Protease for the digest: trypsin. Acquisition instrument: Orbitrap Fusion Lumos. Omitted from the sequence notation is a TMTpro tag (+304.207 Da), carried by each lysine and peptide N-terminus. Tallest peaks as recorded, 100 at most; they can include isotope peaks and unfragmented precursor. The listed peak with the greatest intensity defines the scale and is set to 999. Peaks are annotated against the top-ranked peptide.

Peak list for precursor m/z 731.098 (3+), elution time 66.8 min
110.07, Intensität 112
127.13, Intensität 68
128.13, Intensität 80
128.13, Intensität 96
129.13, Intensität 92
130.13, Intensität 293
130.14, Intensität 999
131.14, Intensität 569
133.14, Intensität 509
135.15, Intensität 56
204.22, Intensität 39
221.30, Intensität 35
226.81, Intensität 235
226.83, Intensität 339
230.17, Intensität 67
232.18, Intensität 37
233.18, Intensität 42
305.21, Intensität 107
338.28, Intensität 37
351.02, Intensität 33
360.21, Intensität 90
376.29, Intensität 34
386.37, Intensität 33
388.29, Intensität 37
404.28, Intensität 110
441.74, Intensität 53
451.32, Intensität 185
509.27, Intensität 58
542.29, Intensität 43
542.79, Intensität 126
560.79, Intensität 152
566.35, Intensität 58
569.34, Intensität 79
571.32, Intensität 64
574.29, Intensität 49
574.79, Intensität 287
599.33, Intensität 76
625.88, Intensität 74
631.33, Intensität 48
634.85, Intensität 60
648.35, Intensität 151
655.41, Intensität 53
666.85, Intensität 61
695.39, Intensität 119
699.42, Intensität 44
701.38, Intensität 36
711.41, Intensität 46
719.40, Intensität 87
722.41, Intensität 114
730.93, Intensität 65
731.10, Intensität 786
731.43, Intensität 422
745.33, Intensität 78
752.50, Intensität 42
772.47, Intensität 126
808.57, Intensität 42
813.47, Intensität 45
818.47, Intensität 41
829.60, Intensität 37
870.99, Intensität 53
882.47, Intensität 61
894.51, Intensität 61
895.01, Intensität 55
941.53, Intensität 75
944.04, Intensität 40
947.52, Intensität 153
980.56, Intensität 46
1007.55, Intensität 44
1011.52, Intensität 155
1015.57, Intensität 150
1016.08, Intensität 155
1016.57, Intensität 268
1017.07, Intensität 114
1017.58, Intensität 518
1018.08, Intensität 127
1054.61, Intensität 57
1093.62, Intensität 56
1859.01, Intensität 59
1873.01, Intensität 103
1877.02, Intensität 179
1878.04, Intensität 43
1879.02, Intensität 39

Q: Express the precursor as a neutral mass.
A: M = (m/z − 1.00728) × 3 = 2190.272 Da.

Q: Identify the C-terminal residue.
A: K = lysine.

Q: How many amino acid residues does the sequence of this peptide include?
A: Number of residues: 11.

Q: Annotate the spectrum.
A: 451.32 = y1 +K; 566.35 = y2 +D; 695.39 = y3 +E; 941.53 = y5 +FV; 1054.61 = y6 +I; 772.47 = y8++ +GK; 894.51 = y10++ +ED; 404.28 = b1 +V; 648.35 = b3 +ED; 569.34 = b5++ +GK; 625.88 = b6++ +I; 699.42 = b7++ +F; 813.47 = b9++ +VE; 870.99 = b10++ +D; 376.29 = a1; 731.10 = prec+++; 305.21 = whole tag; 127.13 = reporter ion; 128.13 = reporter ion; 128.13 = reporter ion; 129.13 = reporter ion; 130.13 = reporter ion; 130.14 = reporter ion; 131.14 = reporter ion; 133.14 = reporter ion; 135.15 = reporter ion; 731.43 = prec+++ isotope; 895.01 = y10++ isotope

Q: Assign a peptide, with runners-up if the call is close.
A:
1) VEDGKIFVEDK (confidence 99%)

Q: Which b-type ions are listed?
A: b1, b3, b5, b6, b7, b9 and b10.

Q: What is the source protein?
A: Adventurous gliding motility protein S (B9G79_07340, A0A1Z3NDB2), residues 79 to 89.

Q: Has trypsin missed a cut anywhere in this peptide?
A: Uncut after K5; total 1.

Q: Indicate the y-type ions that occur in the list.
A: y1, y2, y3, y5, y6, y8 and y10.